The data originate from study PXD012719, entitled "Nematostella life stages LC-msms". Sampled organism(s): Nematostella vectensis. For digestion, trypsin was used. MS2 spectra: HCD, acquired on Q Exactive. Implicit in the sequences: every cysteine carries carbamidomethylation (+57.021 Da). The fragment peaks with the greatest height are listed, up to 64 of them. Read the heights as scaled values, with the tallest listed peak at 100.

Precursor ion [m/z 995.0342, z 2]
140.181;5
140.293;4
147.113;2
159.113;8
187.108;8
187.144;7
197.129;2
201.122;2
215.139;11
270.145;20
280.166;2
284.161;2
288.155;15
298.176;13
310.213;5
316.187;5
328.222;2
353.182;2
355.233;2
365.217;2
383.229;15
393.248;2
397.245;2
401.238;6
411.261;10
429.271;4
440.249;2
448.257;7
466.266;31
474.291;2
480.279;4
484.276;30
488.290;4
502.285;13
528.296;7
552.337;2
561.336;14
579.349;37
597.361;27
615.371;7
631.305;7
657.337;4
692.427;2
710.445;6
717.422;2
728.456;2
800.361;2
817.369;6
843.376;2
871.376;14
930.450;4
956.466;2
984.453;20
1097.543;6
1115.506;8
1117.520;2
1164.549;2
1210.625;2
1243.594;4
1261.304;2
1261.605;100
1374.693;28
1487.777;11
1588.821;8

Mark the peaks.
147.113,y1
528.296,y4
657.337,y5
817.369,y6
930.450,y7
1164.549,y9
1261.605,y10
631.305,y10++
1374.693,y11
1487.777,y12
1588.821,y13
187.108,b2
288.155,b3
401.238,b4
502.285,b5
615.371,b6
728.456,b7
1243.594,y10-H2O
270.145,b3-H2O
383.229,b4-H2O
484.276,b5-H2O
597.361,b6-H2O
710.445,b7-H2O
159.113,a2
474.291,a5
187.144,int TL-CO
197.129,int TL-H2O
201.122,int VT
215.139,int TL
280.166,int IPS-H2O
298.176,int IPS
310.213,int LTI-H2O
316.187,int TLT
328.222,int LTI
411.261,int IIPS
429.271,int TLTI

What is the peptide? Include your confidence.
* SVTLTIIPSFICEHIMK - 0.99

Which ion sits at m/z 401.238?
m/z 401.238 is labelled b4, which refers to the first 4 residues (SVTL), charge 1+.

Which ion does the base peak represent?
You are looking at y10 at m/z 1261.605, which corresponds to the last 10 residues (PSFICEHIMK), charge 1+.

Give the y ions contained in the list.
y1, y4, y5, y6, y7, y9, y10, y11, y12 and y13.

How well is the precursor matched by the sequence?
We calculate m/z 995.0310, so the error is +3.2 ppm.